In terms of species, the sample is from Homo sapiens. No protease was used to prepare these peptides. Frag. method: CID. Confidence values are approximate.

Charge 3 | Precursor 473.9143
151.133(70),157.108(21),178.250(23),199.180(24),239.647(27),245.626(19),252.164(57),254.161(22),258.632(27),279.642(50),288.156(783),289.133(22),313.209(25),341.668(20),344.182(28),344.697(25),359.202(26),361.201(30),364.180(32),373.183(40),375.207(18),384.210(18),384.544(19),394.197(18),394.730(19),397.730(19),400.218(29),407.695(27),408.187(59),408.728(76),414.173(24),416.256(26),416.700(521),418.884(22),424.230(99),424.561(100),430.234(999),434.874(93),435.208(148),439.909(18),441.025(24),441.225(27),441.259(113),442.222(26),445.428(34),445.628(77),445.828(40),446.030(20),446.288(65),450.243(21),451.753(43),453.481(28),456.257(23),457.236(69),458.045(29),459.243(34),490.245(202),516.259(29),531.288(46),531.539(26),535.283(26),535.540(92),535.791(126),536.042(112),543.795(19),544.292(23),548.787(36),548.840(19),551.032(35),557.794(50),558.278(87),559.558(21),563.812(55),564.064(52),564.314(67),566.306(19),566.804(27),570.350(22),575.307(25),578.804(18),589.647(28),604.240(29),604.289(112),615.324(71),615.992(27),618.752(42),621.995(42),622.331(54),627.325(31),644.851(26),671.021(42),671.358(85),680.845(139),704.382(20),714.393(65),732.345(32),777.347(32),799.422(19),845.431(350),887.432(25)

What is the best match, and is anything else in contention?
RRFDLQNPSRM (prob. 0.99)

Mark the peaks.
- y4+, 490.245
- y4++, 245.626
- y5+, 604.289
- y6+, 732.345
- y7+, 845.431
- b2+, 313.209
- b2++, 157.108
- b4+, 575.307
- b4++, 288.156
- b5++, 344.697
- b6++, 408.728
- b9++, 557.794
- y2-NH3+, 289.133
- b4-NH3+, 558.278
- b4-NH3++, 279.642
- b5-NH3+, 671.358
- b6-NH3+, 799.422
- b6-NH3++, 400.218
- b7-NH3++, 457.236
- b9-H2O++, 548.787
- b10-NH3++, 627.325

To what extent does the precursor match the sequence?
Referenced to the computed m/z of 473.9140, the error is +0.7 ppm.

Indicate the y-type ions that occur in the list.
y4, y5, y6 and y7.

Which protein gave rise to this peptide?
SWI/SNF complex subunit SMARCC1 (SMARCC1, Q92922), residues 135 to 145.